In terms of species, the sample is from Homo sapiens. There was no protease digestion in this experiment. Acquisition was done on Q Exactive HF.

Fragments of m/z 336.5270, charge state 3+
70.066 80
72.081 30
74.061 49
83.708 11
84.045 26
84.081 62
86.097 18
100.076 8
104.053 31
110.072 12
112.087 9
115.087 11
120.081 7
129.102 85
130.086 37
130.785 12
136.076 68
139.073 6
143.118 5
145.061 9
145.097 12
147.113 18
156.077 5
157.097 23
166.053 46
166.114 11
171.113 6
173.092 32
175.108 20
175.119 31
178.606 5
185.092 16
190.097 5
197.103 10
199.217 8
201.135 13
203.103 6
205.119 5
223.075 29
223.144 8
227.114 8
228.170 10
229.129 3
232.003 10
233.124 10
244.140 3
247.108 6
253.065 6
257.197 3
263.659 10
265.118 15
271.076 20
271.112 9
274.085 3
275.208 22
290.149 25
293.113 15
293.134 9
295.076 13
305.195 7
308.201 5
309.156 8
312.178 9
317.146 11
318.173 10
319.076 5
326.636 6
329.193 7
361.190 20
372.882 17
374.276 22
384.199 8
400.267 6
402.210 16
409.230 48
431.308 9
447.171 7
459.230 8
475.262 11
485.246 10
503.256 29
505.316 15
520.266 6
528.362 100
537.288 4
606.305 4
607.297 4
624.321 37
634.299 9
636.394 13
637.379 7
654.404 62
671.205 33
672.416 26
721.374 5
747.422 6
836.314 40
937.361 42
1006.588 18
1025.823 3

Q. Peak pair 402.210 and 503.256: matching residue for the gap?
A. The two peaks differ by 101.046; this matches threonine (T), residue mass 101.048.

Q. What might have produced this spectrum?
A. SRGTTMVKK, near certain

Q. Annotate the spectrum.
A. 72.081 [immonium V], 74.061 [y(1)²⁺], 84.081 [immonium K-NH3], 104.053 [immonium M], 112.087 [immonium R-NH3], 129.102 [y(1)-H2O], 130.086 [y(1)-NH3], 147.113 [y(1)], 227.114 [b(2)-NH3], 244.140 [b(2)], 257.197 [y(2)-H2O], 275.208 [y(2)], 374.276 [y(3)], 384.199 [b(4)-H2O], 402.210 [b(4)], 475.262 [a(5)], 485.246 [b(5)-H2O], 503.256 [b(5)], 505.316 [y(4)], 606.305 [a(6)], 634.299 [b(6)]

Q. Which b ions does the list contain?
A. b2, b4, b5 and b6.